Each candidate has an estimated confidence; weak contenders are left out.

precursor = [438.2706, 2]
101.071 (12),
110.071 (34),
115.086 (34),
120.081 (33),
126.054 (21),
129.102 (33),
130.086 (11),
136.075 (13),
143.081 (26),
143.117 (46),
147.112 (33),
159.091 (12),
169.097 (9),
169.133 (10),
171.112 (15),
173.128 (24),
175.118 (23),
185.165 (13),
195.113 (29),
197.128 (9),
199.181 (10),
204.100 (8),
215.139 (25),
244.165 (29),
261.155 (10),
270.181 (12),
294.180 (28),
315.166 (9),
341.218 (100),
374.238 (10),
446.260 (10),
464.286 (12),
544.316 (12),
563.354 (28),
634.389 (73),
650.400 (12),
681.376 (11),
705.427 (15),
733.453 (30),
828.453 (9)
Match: AAVAVGLFK 99%
Mods: none; Chemical formula: C42H70N10O10; Precursor error: -1.1 ppm; Cleavages seen: 6 of 8; Protein: Uncharacterized protein (VC_A0002, Q9KNG2); Protein's organism: Vibrio cholerae; Measured neutral mass: 874.527 Da; Residues whose order the peaks leave open: G6-L7
Assigned peaks: 147.112 [y(1)]; 294.180 [y(2)]; 464.286 [y(4)]; 563.354 [y(5)]; 634.389 [y(6)]; 733.453 [y(7)]; 143.081 [b(2)]; 129.102 [y(1)-H2O]; 130.086 [y(1)-NH3]; 115.086 [a(2)]; 270.181 [internal VAV]; 341.218 [internal AVAV]; 120.081 [imm. F]

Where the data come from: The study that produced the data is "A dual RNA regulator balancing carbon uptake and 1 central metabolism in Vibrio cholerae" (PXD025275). The sample material stems from Vibrio cholerae O1 biovar El Tor str. N16961. Conditions of this sample: material: cell lysate immunoprecipitate; genotype: wild type with SPA-tagged vcdP over-expression plasmid; treatment: anti-FLAG pull-down; medium: LB; time: mid-log phase. The enzyme used for digestion was trypsin. The peptide ions were fragmented by HCD; the mass spectrometer was Q Exactive Plus.